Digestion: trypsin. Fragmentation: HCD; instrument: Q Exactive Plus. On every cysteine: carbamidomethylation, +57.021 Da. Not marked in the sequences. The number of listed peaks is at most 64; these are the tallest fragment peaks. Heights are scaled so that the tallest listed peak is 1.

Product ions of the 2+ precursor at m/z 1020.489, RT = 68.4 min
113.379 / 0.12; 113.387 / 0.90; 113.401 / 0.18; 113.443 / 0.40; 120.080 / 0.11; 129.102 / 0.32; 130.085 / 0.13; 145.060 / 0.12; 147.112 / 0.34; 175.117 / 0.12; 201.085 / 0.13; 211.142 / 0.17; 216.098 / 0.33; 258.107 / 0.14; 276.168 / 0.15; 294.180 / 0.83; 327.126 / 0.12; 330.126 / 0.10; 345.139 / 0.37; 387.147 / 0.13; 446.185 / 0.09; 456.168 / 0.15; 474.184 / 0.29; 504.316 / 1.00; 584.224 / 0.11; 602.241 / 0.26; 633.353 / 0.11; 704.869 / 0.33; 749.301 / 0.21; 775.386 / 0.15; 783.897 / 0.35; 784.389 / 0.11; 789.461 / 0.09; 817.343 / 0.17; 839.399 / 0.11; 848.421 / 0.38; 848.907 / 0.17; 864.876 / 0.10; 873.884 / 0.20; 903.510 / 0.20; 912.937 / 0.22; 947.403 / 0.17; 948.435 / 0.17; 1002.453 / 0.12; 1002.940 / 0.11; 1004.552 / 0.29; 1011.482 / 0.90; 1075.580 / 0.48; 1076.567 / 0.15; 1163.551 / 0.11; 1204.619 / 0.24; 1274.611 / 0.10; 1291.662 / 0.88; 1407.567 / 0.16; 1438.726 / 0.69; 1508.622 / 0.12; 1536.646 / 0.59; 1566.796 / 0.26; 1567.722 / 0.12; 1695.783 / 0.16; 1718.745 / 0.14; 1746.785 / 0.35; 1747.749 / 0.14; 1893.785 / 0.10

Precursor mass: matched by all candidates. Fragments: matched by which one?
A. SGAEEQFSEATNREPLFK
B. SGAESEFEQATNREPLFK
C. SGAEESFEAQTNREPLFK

Answer: A (SGAEEQFSEATNREPLFK).

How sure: near certain, 99%
Assigned peaks:
504.316 y4
1011.482 precursor-H2O^2+
1291.662 y11
294.180 y2
1438.726 y12
1536.646 b14
1075.580 y9
848.421 y14^2+
345.139 b4
783.897 y13^2+
1746.785 b16
147.112 y1
216.098 b3
129.102 y1-H2O
1004.552 y8
474.184 b5
602.241 b6
1566.796 y13
1204.619 y10
912.937 y15^2+
749.301 b7
873.884 b16^2+
903.510 y7
211.142 internal PL
817.343 b15^2+
456.168 b5-H2O
775.386 y13-NH3^2+
276.168 y2-H2O
258.107 internal EQ
130.085 y1-NH3
387.147 internal EEQ
201.085 internal AE
327.126 b4-H2O
145.060 b2
584.224 b6-H2O
120.080 Imm-F
633.353 y5
839.399 y14-H2O^2+
330.126 internal AEE
789.461 y6
446.185 a5